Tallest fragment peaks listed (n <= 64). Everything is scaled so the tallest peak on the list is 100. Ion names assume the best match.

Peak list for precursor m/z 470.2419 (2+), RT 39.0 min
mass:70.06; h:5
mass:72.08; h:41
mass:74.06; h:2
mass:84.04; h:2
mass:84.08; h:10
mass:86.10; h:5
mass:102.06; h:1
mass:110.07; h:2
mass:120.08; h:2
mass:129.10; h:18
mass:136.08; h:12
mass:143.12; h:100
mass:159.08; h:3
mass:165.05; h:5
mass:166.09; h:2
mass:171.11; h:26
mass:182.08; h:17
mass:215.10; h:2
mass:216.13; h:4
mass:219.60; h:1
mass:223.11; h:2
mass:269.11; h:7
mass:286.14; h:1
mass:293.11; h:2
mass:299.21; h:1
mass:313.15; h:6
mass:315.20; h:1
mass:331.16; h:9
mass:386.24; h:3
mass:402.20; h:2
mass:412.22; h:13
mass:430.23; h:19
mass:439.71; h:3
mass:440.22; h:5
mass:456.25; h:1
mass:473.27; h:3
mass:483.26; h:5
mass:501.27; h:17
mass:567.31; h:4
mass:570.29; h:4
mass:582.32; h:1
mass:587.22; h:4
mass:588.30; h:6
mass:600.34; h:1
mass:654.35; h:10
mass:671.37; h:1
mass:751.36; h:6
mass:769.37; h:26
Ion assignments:
182.08: y1
269.11: y2
567.31: y5
654.35: y6
769.37: y7
171.11: b2
286.14: b3
501.27: b5
600.34: b6
671.37: b7
751.36: y7-H2O
483.26: b5-H2O
582.32: b6-H2O
143.12: a2
473.27: a5
159.08: AS internal
215.10: VD internal
216.13: SK internal
299.21: KVA internal
313.15: DSK-H2O internal
315.20: SKV internal
331.16: DSK internal
386.24: SKVA internal
430.23: VDSK internal
72.08: imm(V)
84.08: imm(K-NH3)
136.08: imm(Y)
Assignment: AVDSKVASY
Estimated confidence: 0.99
Other candidates: n/a
Modifications: none | Formula: C41H66N10O15 | Precursor mass error: -1.8 ppm | Matched intensity: 79% | From protein: A-kinase anchor protein 13 (AKAP13, Q12802) | Protein positions: 2187-2195 | Measured neutral mass: 938.469 Da | Residues the ladder does not order: A1-V2

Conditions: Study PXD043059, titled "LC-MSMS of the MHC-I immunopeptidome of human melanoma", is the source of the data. Organism of origin: Homo sapiens. Experimental condition: extract: MHC class I immunoprecipitated peptides. Protease digestion: not performed. Source instrument: orbitrap.